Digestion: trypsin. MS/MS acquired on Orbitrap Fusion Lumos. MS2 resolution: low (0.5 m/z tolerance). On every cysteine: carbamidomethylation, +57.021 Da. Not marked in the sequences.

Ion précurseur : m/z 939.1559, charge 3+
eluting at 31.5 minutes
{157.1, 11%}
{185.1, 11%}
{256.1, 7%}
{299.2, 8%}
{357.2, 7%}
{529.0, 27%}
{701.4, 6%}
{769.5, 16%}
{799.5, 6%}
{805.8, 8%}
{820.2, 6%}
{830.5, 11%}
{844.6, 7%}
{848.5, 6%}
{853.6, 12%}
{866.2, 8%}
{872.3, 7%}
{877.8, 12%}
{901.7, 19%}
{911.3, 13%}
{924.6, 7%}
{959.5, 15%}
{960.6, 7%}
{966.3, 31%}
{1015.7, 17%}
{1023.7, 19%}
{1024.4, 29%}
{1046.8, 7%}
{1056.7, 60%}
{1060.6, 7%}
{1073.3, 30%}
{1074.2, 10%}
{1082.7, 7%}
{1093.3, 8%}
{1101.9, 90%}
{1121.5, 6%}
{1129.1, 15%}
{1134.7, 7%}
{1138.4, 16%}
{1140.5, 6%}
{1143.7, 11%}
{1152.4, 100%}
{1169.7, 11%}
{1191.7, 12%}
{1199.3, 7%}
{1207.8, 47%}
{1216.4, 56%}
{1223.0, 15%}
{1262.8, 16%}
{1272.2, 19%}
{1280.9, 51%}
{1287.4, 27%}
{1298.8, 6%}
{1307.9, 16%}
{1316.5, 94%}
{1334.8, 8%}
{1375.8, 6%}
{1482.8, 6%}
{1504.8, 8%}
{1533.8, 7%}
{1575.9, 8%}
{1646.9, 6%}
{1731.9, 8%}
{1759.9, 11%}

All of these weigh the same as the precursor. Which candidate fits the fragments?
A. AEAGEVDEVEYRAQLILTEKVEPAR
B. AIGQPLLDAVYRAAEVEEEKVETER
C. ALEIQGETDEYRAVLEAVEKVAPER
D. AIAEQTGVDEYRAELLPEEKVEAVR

Answer: D
Matching the b and y ions to the spectrum gives 2 for A, 3 for B, 5 for C and 22 for D.

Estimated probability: 99%
Marked peaks: {"y6": 701.4, "y7": 830.5, "y8": 959.5, "y9": 1056.7, "y9²⁺": 529.0, "y10": 1169.7, "y13": 1482.8, "y14²⁺": 820.2, "y15²⁺": 901.7, "y16²⁺": 966.3, "y17²⁺": 1023.7, "y18²⁺": 1073.3, "y19²⁺": 1101.9, "y20²⁺": 1152.4, "y21²⁺": 1216.4, "y22²⁺": 1280.9, "y23²⁺": 1316.5, "y23³⁺": 877.8, "b2": 185.1, "b14": 1533.8, "b15": 1646.9, "b16": 1759.9, "b23-H2O²⁺": 1262.8, "a4": 357.2, "a2 or y1-H2O": 157.1, "y8 isotope": 960.6}